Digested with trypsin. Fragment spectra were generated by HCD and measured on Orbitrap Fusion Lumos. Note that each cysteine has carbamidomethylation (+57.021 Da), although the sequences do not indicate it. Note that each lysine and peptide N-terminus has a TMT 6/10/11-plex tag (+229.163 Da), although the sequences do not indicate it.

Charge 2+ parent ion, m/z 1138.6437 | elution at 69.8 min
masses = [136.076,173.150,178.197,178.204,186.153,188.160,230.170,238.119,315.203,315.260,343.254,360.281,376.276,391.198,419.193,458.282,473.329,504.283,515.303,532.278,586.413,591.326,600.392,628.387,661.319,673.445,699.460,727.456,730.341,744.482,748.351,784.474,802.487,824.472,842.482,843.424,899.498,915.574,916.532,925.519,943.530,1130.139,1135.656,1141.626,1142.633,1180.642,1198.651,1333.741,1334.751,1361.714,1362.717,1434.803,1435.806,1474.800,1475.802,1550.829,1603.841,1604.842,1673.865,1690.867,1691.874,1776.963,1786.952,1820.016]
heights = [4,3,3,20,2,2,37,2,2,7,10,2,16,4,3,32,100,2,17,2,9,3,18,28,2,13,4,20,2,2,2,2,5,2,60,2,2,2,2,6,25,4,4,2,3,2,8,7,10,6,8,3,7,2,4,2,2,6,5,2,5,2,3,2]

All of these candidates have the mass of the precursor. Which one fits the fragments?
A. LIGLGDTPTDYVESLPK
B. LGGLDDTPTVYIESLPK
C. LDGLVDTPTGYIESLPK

LDGLVDTPTGYIESLPK, choice C. In terms of matched b and y ions, the counts are 9 for A, 13 for B and 21 for C.

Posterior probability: 0.99
Assignments: y2 at 473.329, b6 at 842.482, cleaved tag at 230.170, b2 at 458.282, b4 at 628.387, b7 at 943.530, b5 at 727.456, a4 at 600.392, b3 at 515.303, y1 at 376.276, y4 at 673.445, b1 at 343.254, y3 at 586.413, b11 iso1 at 1362.717, b10 at 1198.651, a1 at 315.260, b11 at 1361.714, b7-H2O at 925.519, y5 at 802.487, a5 at 699.460, immonium Y at 136.076, p-NH3++ at 1130.139, y8 at 1135.656, internal PTGY at 419.193, y11 at 1434.803, b9 iso1 at 1142.633, internal PTGYIE at 661.319, y6 at 915.574, internal PTGYI at 532.278, b6-H2O at 824.472, b13 at 1603.841, b9 at 1141.626, b14 at 1690.867, y5-H2O at 784.474, b10-H2O at 1180.642, b12 at 1474.800